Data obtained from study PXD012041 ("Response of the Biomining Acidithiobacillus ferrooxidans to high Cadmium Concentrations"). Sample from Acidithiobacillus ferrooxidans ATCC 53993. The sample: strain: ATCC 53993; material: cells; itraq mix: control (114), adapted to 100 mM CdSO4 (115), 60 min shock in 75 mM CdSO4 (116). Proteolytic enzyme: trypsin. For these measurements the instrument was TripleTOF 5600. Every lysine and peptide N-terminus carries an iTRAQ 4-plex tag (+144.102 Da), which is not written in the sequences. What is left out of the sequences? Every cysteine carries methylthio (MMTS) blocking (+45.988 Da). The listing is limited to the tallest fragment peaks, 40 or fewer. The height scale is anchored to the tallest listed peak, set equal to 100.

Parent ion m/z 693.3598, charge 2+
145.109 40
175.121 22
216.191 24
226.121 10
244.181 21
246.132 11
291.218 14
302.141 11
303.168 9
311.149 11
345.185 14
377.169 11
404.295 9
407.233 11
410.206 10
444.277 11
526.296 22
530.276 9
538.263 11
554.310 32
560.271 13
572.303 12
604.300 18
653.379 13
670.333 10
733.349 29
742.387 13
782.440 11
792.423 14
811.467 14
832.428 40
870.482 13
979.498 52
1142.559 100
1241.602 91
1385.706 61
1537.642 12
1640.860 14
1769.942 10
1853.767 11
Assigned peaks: 175.121 -> y1+; 604.300 -> y5+; 733.349 -> y6+; 832.428 -> y7+; 979.498 -> y8+; 1142.559 -> y9+; 244.181 -> b1+; 554.310 -> b3+; 653.379 -> b4+; 782.440 -> b5+
First choice: VYFVETAEQR
Conf.: 99%
Mods: only the fixed ones; Calculated mass: 1384.7109 Da; Precursor mass error: -4.2 ppm; Intensity explained: 39%; Organism: Acidithiobacillus ferrooxidans; Order not fixed by the main ion series: T6-Q9